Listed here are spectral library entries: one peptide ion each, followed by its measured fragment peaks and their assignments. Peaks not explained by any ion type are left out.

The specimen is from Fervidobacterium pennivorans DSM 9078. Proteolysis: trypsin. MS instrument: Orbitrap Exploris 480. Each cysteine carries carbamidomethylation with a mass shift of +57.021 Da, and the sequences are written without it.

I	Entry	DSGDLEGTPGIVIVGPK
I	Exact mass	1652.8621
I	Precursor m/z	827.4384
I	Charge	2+
[175.07,9%] <a2>; [201.12,6%] <int(DL-CO)>;
[203.07,20%] <b2>; [229.12,5%] <int(DL)>;
[242.08,10%] <b3-H2O>; [243.13,8%] <int(LE)>;
[260.09,15%] <b3>; [268.16,5%] <int(PGI)>;
[286.14,4%] <int(GDL)>; [301.19,19%] <y3>;
[357.10,12%] <b4-H2O>; [373.17,4%] <int(SGDL)>;
[375.11,43%] <b4>; [400.25,16%] <y4>;
[460.21,7%] <a5>; [470.19,5%] <b5-H2O>;
[480.32,11%] <int(PGIVI)>; [488.20,10%] <b5>;
[513.34,13%] <y5>; [579.39,8%] <int(PGIVIV)>;
[612.41,10%] <y6>; [617.24,7%] <b6>;
[757.30,7%] <b8-H2O>; [782.52,6%] <y8>;
[879.56,100%] <y9>; [980.61,11%] <y10>;
[1019.63,9%] <y11-H2O>; [1037.63,57%] <y11>;
[1148.66,7%] <y12-H2O>; [1166.67,32%] <y12>;
[1279.76,7%] <y13>
Estimated confidence: almost certain

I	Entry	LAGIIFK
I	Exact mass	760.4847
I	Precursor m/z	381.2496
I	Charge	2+
[120.08,53%] <immonium F>; [129.10,54%] <y1-H2O>;
[130.09,14%] <y1-NH3>; [143.12,14%] <int(GI-CO)>;
[147.11,37%] <y1>; [157.13,90%] <a2>;
[171.11,10%] <int(GI)>; [185.13,38%] <b2>;
[242.15,45%] <b3>; [276.17,9%] <y2-H2O>;
[284.20,29%] <int(GII)>; [294.18,100%] <y2>;
[327.24,16%] <a4>; [355.23,12%] <b4>;
[407.26,30%] <y3>; [577.37,61%] <y5>;
[648.41,88%] <y6>
Estimated confidence: almost certain